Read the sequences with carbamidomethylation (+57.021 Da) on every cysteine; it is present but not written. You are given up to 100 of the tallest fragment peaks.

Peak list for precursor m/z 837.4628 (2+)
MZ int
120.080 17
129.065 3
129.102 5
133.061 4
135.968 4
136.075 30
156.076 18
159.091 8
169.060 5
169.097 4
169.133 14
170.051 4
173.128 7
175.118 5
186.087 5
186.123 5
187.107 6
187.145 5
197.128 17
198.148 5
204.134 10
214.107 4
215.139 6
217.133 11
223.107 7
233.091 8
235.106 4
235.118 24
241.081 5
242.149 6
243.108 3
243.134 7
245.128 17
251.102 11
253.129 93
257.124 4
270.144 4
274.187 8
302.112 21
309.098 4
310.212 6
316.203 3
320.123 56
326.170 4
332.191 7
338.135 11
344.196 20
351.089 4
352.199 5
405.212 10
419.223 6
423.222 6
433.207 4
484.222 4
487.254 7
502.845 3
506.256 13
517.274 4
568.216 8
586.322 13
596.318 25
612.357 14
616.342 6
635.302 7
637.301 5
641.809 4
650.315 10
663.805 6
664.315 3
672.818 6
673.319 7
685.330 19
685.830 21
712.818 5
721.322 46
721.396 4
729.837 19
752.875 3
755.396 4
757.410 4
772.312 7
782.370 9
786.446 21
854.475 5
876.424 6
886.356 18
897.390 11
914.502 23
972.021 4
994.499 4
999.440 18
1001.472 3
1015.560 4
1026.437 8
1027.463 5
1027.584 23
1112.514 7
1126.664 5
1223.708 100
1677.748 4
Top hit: YSSIPVIQGIVNEVR
Certainty: 99%
Other possibilities: none
Monoisotopic mass: 1672.9148 Da
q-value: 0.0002
From protein: Conserved oligomeric Golgi complex subunit 8 (COG8, Q96MW5)
Taxon: Homo sapiens
Neutral mass: 1672.911 Da
Peak annotations:
immonium Y: 136.075
y1: 175.118
a2: 223.107
b2-H2O: 233.091
b2: 251.102
y2: 274.187
int(IPV): 310.212
b3-H2O: 320.123
b3: 338.135
b4-H2O: 433.207
y4: 517.274
y11²⁺: 612.357
y5: 616.342
y7: 786.446
y8: 914.502
y9: 1027.584
y10: 1126.664
y11: 1223.708

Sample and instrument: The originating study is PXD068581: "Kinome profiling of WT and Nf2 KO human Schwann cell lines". Organism: Homo sapiens. The sample: strain: hTERT ipn02.3 2lambda Schwann cell line; material: cultured Schwann cells; genotype: NF2 knockout; clone: NF2 knockout clone 3; medium: DMEM with 10% fetal bovine serum; extract: multiplexed kinase inhibitor bead (MIB) enrichment. The sample was digested using trypsin. These are HCD spectra acquired on Q Exactive HF.